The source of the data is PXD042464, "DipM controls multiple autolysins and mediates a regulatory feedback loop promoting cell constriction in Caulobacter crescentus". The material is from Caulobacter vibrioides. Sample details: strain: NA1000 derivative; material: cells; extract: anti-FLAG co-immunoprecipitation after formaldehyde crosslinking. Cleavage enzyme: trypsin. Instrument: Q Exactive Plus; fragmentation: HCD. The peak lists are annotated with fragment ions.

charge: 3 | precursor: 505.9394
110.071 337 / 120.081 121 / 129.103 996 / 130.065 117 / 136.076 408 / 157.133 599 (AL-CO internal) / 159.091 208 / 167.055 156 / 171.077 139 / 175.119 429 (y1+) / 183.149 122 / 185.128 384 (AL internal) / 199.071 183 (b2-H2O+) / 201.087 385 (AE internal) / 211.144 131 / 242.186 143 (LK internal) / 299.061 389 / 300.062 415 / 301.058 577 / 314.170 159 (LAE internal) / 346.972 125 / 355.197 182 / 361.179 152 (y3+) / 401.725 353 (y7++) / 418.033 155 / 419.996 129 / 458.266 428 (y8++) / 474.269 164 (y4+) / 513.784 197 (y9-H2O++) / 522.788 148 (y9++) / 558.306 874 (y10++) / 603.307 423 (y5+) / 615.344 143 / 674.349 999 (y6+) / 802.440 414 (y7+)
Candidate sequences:
1. ESALAELKAELGER (prob. 99%)
Modified residues: none | Theoretical neutral mass: 1514.7940 Da | Error: +1.5 ppm | Bond coverage: 9 of 13 | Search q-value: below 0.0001 | From protein: 3-oxoacyl-[acyl-carrier-protein] reductase (CCNA_01747, A0A0H3C8Q3) | Protein positions: 40-53 | Residues whose order the peaks leave open: E1-L4, G12-E13